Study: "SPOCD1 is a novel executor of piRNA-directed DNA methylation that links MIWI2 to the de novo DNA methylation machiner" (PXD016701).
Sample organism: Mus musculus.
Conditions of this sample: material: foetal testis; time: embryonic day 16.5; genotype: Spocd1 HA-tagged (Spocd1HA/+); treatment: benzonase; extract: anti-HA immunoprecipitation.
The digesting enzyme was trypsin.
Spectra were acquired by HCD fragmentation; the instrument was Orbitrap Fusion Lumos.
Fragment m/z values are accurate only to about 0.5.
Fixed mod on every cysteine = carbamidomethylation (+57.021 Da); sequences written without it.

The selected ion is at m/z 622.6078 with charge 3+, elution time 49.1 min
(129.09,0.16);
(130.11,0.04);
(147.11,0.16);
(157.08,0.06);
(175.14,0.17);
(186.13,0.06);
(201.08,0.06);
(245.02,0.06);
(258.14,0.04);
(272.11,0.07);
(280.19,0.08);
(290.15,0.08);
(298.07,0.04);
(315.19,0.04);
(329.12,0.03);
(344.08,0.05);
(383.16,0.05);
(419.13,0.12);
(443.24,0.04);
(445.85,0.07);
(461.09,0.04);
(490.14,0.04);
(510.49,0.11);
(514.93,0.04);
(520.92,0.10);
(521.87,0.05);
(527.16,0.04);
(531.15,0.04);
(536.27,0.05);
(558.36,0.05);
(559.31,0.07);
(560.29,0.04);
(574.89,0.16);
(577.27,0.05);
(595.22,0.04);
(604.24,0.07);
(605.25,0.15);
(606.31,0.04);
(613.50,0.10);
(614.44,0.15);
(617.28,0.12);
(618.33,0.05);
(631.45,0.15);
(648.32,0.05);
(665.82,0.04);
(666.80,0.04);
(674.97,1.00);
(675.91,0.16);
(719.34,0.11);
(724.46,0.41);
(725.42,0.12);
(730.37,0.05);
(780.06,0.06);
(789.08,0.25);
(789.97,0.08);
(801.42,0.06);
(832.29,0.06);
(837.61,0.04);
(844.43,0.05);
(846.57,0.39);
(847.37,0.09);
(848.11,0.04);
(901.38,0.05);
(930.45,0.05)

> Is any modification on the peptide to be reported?
No modifications to list.

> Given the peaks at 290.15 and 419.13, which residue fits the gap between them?
The match is glutamate (E): gap 128.98, residue mass 129.04.

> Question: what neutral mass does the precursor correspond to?
(m/z − 1.00728) × 3 = 1864.802 Da.

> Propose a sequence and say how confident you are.
SSDEVSLEESEDGRGNR, probability 99%

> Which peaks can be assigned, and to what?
{"a2": 147.11, "y1": 175.14, "y5²⁺": 280.19, "b3": 290.15, "b4": 419.13, "y8²⁺": 445.85, "y9²⁺": 510.49, "y5": 559.31, "y10²⁺": 574.89, "b6": 605.25, "b6 iso1": 606.31, "y11²⁺": 631.45, "y12²⁺": 674.97, "y13²⁺": 724.46, "y14²⁺": 789.08, "y15²⁺ or b16²⁺": 846.57}

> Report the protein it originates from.
FERM, ARHGEF and pleckstrin domain-containing protein 2 (Farp2, Q91VS8), residues 879 to 895.

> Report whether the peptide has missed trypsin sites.
1; cleavage was missed after R14.